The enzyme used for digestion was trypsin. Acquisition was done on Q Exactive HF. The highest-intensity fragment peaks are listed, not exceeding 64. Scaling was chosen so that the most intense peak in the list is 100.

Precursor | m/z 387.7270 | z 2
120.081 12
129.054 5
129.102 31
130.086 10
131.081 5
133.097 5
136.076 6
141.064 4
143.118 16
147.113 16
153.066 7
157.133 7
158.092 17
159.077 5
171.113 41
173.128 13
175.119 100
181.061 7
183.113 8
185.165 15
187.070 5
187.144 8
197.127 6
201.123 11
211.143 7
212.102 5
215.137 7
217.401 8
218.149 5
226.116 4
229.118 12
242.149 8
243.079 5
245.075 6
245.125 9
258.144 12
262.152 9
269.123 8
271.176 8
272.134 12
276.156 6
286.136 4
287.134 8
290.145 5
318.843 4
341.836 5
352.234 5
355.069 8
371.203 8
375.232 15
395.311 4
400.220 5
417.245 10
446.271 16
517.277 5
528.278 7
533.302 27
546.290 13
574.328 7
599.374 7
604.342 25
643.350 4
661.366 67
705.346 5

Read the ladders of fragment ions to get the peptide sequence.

With m/z 387.7270 and charge 2+, the precursor has a neutral mass of 773.439 Da.

y ladder, read from the C-terminal end, beginning with water plus a proton (19.018):
y1 175.119: +156.101 = R
y2 262.152: +87.033 = S
y3 375.232: +113.080 = L/I
y4 446.271: +71.039 = A
y5 533.302: +87.031 = S
y6 604.342: +71.040 = A
y7 661.366: +57.024 = G
Step from the final y ion to the whole peptide (MH+): 113.08 = L/I

b series from the N-terminal end, starting value H+ (1.007):
b2 171.113: +170.106 = a gap that may be A + V, or G + L/I (this step gives no order)
b3 242.149: +71.036 = A
b5 400.220: +158.071 = a gap that may be A + S, or G + T (this step gives no order)
Delta mass, final b ion to full peptide (MH+ minus water): 356.22 = unidentified residues

Record: peptide LGASAISR, matched; mass 773.440 Da, calculated. These steps cannot tell L from I.

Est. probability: 99%
Fragment assignments: 131.081 [AS-CO internal], 141.064 [AS-H2O internal], 143.118 [a2+], 158.092 [y1-NH3+], 159.077 [AS internal], 171.113 [b2+], 173.128 [IS-CO internal], 175.119 [y1+], 183.113 [IS-H2O internal], 201.123 [IS internal], 242.149 [b3+], 245.125 [y2-NH3+], 262.152 [y2+], 287.134 [GASA internal], 375.232 [y3+], 400.220 [b5+], 446.271 [y4+], 533.302 [y5+], 604.342 [y6+], 643.350 [y7-H2O+], 661.366 [y7+]